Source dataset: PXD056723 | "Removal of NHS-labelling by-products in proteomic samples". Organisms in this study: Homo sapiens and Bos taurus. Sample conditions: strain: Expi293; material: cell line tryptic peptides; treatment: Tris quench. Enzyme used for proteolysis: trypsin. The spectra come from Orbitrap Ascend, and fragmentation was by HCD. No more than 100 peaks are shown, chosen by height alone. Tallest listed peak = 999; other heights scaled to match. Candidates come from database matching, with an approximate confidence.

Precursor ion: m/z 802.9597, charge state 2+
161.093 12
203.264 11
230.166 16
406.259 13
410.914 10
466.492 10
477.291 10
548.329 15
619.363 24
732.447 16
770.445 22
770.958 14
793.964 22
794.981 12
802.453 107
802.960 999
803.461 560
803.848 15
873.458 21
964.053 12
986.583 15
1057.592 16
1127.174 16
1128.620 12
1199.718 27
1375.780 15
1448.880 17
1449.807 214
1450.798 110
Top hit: [+304.2071]-TAAALAPASLTSAR [strong]
Elemental formula: C63[13C]7H122N18[15N]2O22 | Monoisotopic mass: 1603.9218 Da | Precursor mass error: -10.6 ppm | Explained intensity: 72% | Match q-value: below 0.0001 | Protein's organism: Homo sapiens | Neutral mass: 1603.905 Da
Identified fragments:
b1 406.26
b2 477.29
b3 548.33
b4 619.36
b5 732.45
parent-H2O^2 793.96
parent^2 802.96
parent^2 13C 803.46
y9 873.46
y11 1057.59
y12 1128.62